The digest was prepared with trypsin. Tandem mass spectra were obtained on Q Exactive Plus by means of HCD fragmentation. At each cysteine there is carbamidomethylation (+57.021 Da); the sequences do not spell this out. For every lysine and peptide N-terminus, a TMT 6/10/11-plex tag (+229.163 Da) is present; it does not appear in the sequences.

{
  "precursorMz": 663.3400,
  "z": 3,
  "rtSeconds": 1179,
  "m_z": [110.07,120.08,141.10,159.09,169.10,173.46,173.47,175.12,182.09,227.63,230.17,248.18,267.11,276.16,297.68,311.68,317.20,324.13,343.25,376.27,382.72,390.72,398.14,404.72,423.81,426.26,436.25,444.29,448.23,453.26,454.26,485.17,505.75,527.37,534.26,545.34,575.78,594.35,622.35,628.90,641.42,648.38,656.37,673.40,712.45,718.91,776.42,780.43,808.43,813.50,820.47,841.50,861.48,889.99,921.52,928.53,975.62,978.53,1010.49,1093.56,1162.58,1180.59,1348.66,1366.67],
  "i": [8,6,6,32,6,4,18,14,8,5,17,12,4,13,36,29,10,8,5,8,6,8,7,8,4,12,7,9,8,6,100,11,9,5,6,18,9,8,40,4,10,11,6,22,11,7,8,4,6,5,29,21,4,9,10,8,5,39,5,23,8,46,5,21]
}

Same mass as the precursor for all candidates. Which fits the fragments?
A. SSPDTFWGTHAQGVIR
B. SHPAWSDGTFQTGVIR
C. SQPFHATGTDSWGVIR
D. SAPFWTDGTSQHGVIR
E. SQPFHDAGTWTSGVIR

B (SHPAWSDGTFQTGVIR).

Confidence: 0.99
Assigned peaks: 175.12 -> y1; 444.29 -> y4; 545.34 -> y5; 673.40 -> y6; 820.47 -> y7; 921.52 -> y8; 978.53 -> y9; 1093.56 -> y10; 1180.59 -> y11; 1366.67 -> y12; 317.20 -> b1; 454.26 -> b2; 227.63 -> b2(2+); 276.16 -> b3(2+); 622.35 -> b4; 311.68 -> b4(2+); 808.43 -> b5; 404.72 -> b5(2+); 448.23 -> b6(2+); 1010.49 -> b7; 505.75 -> b7(2+); 534.26 -> b8(2+); 656.37 -> y6-17; 1162.58 -> y11-18; 1348.66 -> y12-18; 436.25 -> b2-18; 575.78 -> b9-18(2+); 426.26 -> a2; 594.35 -> a4; 780.43 -> a5; 141.10 -> internal-PA-28; 169.10 -> internal-PA; 110.07 -> imm(H); 120.08 -> imm(F); 159.09 -> imm(W); 230.17 -> whole tag